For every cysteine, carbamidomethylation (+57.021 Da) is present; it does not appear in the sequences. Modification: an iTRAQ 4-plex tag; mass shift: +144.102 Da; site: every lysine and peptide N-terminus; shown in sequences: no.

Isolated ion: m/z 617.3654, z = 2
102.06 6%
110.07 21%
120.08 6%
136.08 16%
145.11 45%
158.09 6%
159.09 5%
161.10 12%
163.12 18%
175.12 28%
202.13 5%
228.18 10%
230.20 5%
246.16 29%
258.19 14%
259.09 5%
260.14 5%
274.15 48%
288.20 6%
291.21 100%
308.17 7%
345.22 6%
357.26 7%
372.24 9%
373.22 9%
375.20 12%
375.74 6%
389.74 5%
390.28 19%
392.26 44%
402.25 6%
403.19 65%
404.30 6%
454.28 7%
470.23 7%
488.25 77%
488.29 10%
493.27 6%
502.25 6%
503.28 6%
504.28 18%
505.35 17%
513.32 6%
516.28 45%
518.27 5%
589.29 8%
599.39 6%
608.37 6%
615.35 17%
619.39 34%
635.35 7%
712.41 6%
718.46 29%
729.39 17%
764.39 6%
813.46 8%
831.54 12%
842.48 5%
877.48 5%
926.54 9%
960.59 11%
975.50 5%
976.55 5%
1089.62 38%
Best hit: EEIVNLTK
Estimated confidence: firm
Alternative assignments: none
Elemental formula: C49[13C]6H96N12[15N]2O17
Precursor error: -4.6 ppm
Backbone bonds with an ion: 7 of 7
From protein: Cilia- and flagella-associated protein 58 (Cfap58, B2RW38)
Residues: 125-132
Organism: Mus musculus
Stretches of unproven order: none
Ions assigned: 291.21 -> y1 | 392.26 -> y2 | 505.35 -> y3 | 619.39 -> y4 | 718.46 -> y5 | 831.54 -> y6 | 960.59 -> y7 | 274.15 -> b1 | 403.19 -> b2 | 516.28 -> b3 | 615.35 -> b4 | 729.39 -> b5 | 842.48 -> b6 | 246.16 -> a1 | 375.20 -> a2 | 488.29 -> a3 | 608.37 -> p-H2O++ | 102.06 -> Imm-E | 145.11 -> whole tag

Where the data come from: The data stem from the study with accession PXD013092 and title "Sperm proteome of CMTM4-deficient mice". organism=Mus musculus. Conditions of this sample: material: sperm; itraq mix: Cmtm4 knockout and wild type. Proteins were subjected to digestion with trypsin. The instrument was Q Exactive.